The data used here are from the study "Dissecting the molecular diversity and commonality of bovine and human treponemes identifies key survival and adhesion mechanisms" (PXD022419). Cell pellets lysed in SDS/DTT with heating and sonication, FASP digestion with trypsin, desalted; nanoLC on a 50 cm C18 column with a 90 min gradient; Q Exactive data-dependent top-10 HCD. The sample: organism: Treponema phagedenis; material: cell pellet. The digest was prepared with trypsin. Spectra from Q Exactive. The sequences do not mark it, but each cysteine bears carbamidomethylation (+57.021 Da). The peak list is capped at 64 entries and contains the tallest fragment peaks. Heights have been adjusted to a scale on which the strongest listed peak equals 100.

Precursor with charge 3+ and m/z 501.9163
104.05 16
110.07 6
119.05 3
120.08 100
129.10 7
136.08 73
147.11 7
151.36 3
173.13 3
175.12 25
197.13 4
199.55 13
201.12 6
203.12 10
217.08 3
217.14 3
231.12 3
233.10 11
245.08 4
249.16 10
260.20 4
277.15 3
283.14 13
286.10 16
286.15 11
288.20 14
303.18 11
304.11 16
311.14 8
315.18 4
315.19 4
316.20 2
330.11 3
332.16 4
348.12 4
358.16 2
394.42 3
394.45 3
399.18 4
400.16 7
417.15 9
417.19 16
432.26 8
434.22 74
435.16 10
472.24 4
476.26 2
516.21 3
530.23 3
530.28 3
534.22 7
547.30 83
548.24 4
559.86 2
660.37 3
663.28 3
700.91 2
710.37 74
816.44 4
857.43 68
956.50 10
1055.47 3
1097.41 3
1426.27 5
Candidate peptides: {"ISDTMVFYLMQR": "85%", "ISESMVFYLMQR": "10%"}
More than one sequence is compatible with the scan.
Modifications: none
Molecular formula: C67H106N16O19S2
Calculated monoisotopic mass: 1502.7262 Da
Bonds covered: 8 of 11
Protein match: Fe-S cluster assembly protein SufB (sufB, A0A0B7GT40)
Residues: 438-449
Measured neutral mass: 1502.727 Da
Assignments (first sequence): 120.08 -> imm(F) | 547.30 -> y4 | 710.37 -> y5 | 434.22 -> y3 | 136.08 -> imm(Y) | 857.43 -> y6 | 175.12 -> y1 | 286.10 -> SDT-H2O internal | 304.11 -> SDT internal | 104.05 -> imm(M) | 283.14 -> FY-CO internal | 303.18 -> y2 | 286.15 -> y2-NH3 | 233.10 -> TM internal | 203.12 -> MV-CO internal | 956.50 -> y7 | 435.16 -> SDTM internal | 249.16 -> YL-CO internal | 311.14 -> FY internal | 201.12 -> b2 | 332.16 -> TMV internal | 399.18 -> b4-H2O | 548.24 -> b5 | 348.12 -> DTM internal | 231.12 -> MV internal | 530.28 -> y4-NH3 | 277.15 -> YL internal | 217.08 -> DT internal | 330.11 -> DTM-H2O internal | 530.23 -> b5-H2O | 173.13 -> a2